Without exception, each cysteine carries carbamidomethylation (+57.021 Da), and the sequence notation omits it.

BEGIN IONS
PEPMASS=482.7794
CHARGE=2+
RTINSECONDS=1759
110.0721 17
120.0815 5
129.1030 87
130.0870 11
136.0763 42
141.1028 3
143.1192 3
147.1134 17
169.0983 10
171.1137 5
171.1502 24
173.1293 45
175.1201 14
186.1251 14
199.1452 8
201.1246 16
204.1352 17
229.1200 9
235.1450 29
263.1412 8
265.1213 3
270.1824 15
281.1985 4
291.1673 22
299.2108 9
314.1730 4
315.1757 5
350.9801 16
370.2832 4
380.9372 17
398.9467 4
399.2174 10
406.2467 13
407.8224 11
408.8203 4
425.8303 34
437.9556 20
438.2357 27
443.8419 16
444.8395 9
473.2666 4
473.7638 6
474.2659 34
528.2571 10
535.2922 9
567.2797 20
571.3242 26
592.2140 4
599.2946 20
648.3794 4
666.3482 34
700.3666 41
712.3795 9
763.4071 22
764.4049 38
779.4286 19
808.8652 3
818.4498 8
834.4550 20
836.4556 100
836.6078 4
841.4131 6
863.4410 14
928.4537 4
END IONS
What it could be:
  KGIVEFSGK (99%)
PTMs: none
Explained intensity: 42%
Backbone bonds with an ion: 8 of 8
Residues the ladder does not order: none
Interpreted peaks:
147.1134 y1
204.1352 y2
291.1673 y3
438.2357 y4
567.2797 y5
666.3482 y6
779.4286 y7
836.4556 y8
186.1251 b2
299.2108 b3
818.4498 b8
129.1030 y1-H2O
130.0870 y1-NH3
169.0983 b2-NH3
281.1985 b3-H2O
474.2659 prec-NH3^2
270.1824 int GIV
120.0815 immonium F

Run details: The sample material stems from Homo sapiens. Tandem mass spectra were obtained by HCD.